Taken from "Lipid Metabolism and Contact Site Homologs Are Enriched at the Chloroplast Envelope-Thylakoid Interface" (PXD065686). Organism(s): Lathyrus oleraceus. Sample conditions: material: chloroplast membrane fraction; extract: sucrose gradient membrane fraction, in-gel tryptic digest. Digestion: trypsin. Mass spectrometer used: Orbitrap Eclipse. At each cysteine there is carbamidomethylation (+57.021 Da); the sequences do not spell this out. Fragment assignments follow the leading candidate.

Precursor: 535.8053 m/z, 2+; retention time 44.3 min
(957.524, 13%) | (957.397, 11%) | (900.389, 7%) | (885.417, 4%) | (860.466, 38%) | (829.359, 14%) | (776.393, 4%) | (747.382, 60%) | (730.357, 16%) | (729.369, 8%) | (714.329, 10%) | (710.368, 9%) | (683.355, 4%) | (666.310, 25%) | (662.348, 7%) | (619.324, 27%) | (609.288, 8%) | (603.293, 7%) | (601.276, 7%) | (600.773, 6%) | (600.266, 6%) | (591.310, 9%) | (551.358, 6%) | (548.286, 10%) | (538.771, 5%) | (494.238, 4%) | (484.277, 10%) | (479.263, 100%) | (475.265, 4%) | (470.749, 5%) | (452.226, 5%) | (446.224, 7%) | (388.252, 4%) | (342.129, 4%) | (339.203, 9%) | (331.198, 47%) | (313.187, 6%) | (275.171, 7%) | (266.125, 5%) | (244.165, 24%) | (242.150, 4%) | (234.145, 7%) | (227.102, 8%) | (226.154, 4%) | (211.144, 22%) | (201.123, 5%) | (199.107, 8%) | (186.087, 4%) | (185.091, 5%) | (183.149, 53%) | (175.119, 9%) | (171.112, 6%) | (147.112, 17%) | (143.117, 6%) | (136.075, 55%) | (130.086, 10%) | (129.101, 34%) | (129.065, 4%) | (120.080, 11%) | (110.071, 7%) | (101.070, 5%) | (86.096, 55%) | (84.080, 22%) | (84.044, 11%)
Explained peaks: 147.112 y1 +K, 275.171 y3 +GA, 388.252 y4 +I, 548.286 y5 +C, 619.324 y6 +A, 747.382 y7 +Q, 860.466 y8 +I, 957.524 y9 +P, 479.263 y9++, 211.144 b2 +IP, 683.355 b6, 129.101 y1-H2O, 130.086 y1-NH3, 201.123 y2-NH3, 730.357 y7-NH3, 470.749 y9-NH3++, 183.149 a2, 129.065 internal-GA, 143.117 internal-IG-CO, 171.112 internal-IG, 242.150 internal-IQ, 313.187 internal-IQA, 339.203 internal-PIQ, 84.044 Imm-Q-NH3, 84.080 Imm-K-NH3, 86.096 Imm-L/I, 101.070 Imm-Q
Top hit: IPIQACIGAK, very strong
Modifications: only the fixed ones
Elemental formula: C47H83N13O13S
Monoisotopic mass: 1069.5954 Da
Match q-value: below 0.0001
Source protein: Translation factor GUF1 homolog, chloroplastic (KIW84_051871, A0A9D4WN80)
Location: 617-626
Organism: Pisum sativum